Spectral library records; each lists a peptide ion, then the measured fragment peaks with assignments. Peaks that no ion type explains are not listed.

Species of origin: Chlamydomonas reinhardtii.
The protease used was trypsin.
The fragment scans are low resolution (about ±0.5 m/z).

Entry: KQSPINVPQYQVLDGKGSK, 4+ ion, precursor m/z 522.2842
334.82 119 b6²⁺
384.40 421 b7²⁺
440.83 730 y12³⁺
547.97 34 y10²⁺
554.37 55 b5
660.38 999 y12²⁺
668.38 252 b6
669.39 97 b6+i
710.09 100 y13²⁺
766.83 176 y14²⁺
767.48 333 b7
768.45 75 b7+i
Est. probability: 99%

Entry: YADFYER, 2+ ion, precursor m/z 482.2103
207.11 340 a2
235.11 328 b2
304.09 47 y2
350.14 181 b3
467.21 213 y3
473.45 322 p-H2O²⁺
497.20 42 b4
597.23 229 y4-NH3
614.31 166 y4
729.36 999 y5
730.31 392 y5+i
800.32 114 y6
801.43 62 y6+i
Est. probability: 99%

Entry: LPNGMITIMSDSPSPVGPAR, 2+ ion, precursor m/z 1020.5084
400.27 167 y4
496.19 87 b5-NH3
513.30 109 b5
596.36 176 y6
626.40 158 b6
709.46 136 b7-H2O
727.39 82 b7
780.50 331 y8
781.53 84 y8+i
822.52 217 b8-H2O
840.51 182 b8
867.58 625 y9
868.51 161 y9+i
971.66 129 b9
982.56 211 y10
983.56 123 y10+i
1069.60 498 y11
1070.61 199 y11+i
1173.57 298 b11
1200.66 999 y12
1201.63 415 y12+i
1313.74 305 y13
1314.80 112 y13+i
1414.80 671 y14
1415.74 420 y14+i
1527.82 204 y15
1528.87 126 y15+i
1640.95 108 b16
Est. probability: 99%